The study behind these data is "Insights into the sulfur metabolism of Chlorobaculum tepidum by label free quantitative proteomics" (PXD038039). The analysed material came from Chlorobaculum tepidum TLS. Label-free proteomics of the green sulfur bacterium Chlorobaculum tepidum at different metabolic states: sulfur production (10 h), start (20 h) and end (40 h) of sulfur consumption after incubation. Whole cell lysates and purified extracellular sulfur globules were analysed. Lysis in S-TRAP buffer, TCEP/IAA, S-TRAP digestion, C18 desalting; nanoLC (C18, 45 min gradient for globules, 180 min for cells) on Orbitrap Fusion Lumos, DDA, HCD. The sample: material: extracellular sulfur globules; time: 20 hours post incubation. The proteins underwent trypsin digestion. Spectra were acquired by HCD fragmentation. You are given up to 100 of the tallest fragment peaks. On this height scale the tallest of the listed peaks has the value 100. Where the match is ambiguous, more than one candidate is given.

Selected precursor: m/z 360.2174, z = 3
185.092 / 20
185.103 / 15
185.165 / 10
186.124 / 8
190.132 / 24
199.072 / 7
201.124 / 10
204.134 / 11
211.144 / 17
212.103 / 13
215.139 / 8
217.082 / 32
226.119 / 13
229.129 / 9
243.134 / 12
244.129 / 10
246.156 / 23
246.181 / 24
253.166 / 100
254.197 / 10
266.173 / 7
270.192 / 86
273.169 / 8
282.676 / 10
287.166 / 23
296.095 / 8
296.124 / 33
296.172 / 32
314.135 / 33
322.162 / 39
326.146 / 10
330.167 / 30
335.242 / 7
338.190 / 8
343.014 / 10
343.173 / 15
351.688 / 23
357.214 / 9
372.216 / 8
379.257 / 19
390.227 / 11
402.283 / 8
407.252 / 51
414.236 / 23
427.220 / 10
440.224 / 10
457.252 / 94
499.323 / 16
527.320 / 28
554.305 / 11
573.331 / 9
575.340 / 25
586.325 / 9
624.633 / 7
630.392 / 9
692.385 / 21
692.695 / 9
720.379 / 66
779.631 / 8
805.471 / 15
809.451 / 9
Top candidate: IRHPSELVK (prob. 99%)
Precursor error: +0.8 ppm; Explained intensity: 49%; Bonds covered: 6 of 8; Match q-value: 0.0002; Measured neutral mass: 1077.630 Da; Residues the ladder does not order: I1-R2, V8-K9
Peaks accounted for: 246.181: y2; 253.166: b2-NH3; 270.192: b2; 287.166: b5-H2O(2+); 296.124: internal-PSE-H2O; 296.172: b5(2+); 314.135: internal-PSE; 330.167: internal-SEL; 351.688: b6-H2O(2+); 379.257: a3; 390.227: b3-NH3; 407.252: b3; 427.220: internal-PSEL; 573.331: b5-H2O; 575.340: y5; 692.385: a6; 720.379: b6; 809.451: y7